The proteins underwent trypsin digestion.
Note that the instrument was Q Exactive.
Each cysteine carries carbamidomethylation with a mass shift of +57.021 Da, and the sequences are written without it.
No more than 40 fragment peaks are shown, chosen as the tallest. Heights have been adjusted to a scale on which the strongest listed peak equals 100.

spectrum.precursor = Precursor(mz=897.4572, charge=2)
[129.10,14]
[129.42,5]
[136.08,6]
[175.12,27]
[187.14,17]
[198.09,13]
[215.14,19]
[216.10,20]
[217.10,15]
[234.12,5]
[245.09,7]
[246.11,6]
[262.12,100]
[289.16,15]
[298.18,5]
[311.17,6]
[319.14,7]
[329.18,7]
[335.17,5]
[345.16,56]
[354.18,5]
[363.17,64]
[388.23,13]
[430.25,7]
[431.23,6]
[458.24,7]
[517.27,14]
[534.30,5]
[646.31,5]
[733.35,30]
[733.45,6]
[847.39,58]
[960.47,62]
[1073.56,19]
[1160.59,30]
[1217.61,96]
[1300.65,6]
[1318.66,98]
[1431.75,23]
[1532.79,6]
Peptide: FNTLTGSLLNSEEVNR, probability 99%
PTMs: none
Formula: C76H124N22O28
Explained intensity: 91%
Backbone bonds with an ion: 14 of 15
Neutral mass: 1792.900 Da
Annotated peaks: 175.12 is y1 +R; 289.16 is y2 +N; 388.23 is y3 +V; 517.27 is y4 +E; 646.31 is y5 +E; 733.35 is y6 +S; 847.39 is y7 +N; 960.47 is y8 +L; 1073.56 is y9 +L; 1160.59 is y10 +S; 1217.61 is y11 +G; 1318.66 is y12 +T; 1431.75 is y13 +L; 1532.79 is y14 +T; 262.12 is b2 +FN; 363.17 is b3 +T; 1300.65 is y12-H2O; 245.09 is b2-NH3; 345.16 is b3-H2O; 458.24 is b4-H2O; 234.12 is a2; 335.17 is a3; 187.14 is int TL-CO; 198.09 is int NT-H2O; 215.14 is int TL; 216.10 is int NT; 246.11 is int TGS; 311.17 is int NTL-H2O; 329.18 is int NTL